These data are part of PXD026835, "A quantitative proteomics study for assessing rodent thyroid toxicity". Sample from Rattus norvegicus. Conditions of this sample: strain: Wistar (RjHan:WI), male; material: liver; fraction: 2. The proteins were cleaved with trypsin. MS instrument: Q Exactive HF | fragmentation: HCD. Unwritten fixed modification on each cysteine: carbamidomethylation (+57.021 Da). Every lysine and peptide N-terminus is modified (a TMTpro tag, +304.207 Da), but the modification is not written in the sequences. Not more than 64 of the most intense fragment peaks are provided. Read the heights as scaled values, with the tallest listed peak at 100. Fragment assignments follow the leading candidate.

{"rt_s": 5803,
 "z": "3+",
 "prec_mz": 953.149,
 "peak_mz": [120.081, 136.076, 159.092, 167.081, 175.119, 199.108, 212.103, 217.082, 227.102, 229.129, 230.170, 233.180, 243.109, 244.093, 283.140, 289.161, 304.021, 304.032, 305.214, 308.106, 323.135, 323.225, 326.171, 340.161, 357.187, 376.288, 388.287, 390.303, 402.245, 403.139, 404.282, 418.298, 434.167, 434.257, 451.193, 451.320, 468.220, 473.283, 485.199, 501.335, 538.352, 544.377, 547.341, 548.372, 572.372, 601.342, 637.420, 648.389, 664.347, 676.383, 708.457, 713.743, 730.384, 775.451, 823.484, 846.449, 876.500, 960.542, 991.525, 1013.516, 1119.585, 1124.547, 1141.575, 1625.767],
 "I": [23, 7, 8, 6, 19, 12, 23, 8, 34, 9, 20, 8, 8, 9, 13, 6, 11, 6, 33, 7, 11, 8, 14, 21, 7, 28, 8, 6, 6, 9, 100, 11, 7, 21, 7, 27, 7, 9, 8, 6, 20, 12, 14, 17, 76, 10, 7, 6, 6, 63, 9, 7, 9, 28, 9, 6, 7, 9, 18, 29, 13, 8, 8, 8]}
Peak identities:
ion	m/z
immonium W	159.092
y1	175.119
internal PGQ	283.140
y2	289.161
tag ion	305.214
y3	402.245
b1	434.257
y4	473.283
internal PGQSD	485.199
b2	547.341
y5	601.342
a3	648.389
b3	676.383
y6	730.384
b4	775.451
b5	876.500
b6	991.525
y8	1013.516
b7	1119.585
y9-17	1124.547
y9	1141.575
y14	1625.767
Sequence: ELEVTDQLPGQSDQPWEQALNR [99%]
Modified residues: only the fixed ones | Theoretical neutral mass: 2856.4215 Da | Explained intensity: 35% | Cleavages seen: 16 of 21 | Specificity: one end was not made by the enzyme